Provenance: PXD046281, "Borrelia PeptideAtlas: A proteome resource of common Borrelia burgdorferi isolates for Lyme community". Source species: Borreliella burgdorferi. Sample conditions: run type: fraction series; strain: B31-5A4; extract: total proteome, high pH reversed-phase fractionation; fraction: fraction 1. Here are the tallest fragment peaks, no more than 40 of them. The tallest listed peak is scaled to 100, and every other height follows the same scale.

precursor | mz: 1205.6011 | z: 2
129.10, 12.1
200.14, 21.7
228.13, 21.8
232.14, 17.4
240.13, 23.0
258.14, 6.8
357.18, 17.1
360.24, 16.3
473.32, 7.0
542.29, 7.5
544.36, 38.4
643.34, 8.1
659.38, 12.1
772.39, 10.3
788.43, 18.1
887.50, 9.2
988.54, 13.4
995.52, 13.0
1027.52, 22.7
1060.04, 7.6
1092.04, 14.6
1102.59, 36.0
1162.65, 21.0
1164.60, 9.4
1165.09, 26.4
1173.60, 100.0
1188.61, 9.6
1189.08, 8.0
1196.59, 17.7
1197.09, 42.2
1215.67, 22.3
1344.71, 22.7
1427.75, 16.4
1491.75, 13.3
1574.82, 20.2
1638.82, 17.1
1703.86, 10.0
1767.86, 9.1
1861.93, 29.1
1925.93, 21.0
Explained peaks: y2 +GR 232.14 | y3 +K 360.24 | y4 +I 473.32 | y5 +A 544.36 | y6 +D 659.38 | y7 +E 788.43 | y8 +V 887.50 | y9 +T 988.54 | y10 +N 1102.59 | y11 +I 1215.67 | y12 +E 1344.71 | y13 +M[Oxidation] 1491.75 | y14 +F 1638.82 | y15 +E 1767.86 | y17 +GT 1925.93 | y18²⁺ +K 1027.52 | y19²⁺ +E 1092.04 | b2 +NI 228.13 | b3 +E 357.18 | b5 +KG 542.29 | b6 +T 643.34 | b7 +E 772.39 | y13-CH4SO 1427.75 | y14-CH4SO 1574.82 | y15-CH4SO 1703.86 | y17-CH4SO 1861.93 | y18-CH4SO²⁺ 995.52 | y19-CH4SO²⁺ 1060.04 | a2 200.14 | prec-CH4SO²⁺ 1173.60 | prec-H2O²⁺ 1196.59 | prec-NH3²⁺ 1197.09 | internal EK-H2O 240.13 | internal EK 258.14
Peptide: NIEKGTEFM[Oxidation]EINTVEDAIKGR, confident
Mods: oxidation on M9
Calculated monoisotopic mass: 2409.1846 Da
Precursor mass error: +1.3 ppm
Neutral mass: 2409.188 Da
Residues the ladder does not order: N1-I2, G20-R21